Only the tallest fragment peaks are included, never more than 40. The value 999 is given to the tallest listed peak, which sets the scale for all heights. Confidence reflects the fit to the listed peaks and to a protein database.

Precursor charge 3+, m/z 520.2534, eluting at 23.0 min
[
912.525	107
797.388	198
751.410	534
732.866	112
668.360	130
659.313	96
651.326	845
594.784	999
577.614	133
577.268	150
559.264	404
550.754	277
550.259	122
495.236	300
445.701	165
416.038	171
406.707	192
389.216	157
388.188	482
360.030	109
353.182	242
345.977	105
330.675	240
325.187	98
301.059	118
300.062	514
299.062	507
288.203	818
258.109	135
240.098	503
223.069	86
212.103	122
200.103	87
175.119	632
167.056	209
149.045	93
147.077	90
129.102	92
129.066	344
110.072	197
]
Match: EQLAQVDDRDVDR, probability 0.99
PTMs: none | Calculated monoisotopic mass: 1557.7383 Da | Share of listed intensity explained: 51% | Cleavages seen: 9 of 12 | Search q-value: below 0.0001 | Protein: Signal recognition particle protein (ffh, Q0RDP1) | Position in protein: 363-375 | Protein's organism: Frankia alni | Residues the ladder does not order: E1-Q2, R9-D10, V11-D12
Matched peaks:
- 175.119: y(1)
- 200.103: AQ internal
- 240.098: b(2)-H2O
- 258.109: b(2)
- 330.675: y(5)^2+
- 353.182: b(3)-H2O
- 388.188: y(6)^2+
- 389.216: y(3)
- 445.701: y(7)^2+
- 495.236: y(8)^2+
- 550.259: y(9)-H2O^2+
- 550.754: y(9)-NH3^2+
- 559.264: y(9)^2+
- 594.784: y(10)^2+
- 651.326: y(11)^2+

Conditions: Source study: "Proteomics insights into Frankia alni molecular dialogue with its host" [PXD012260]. The biological source of the sample is Frankia alni ACN14a. Recorded for this sample: strain: ACN14a. The proteins underwent trypsin digestion. Acquisition was done on Q Exactive.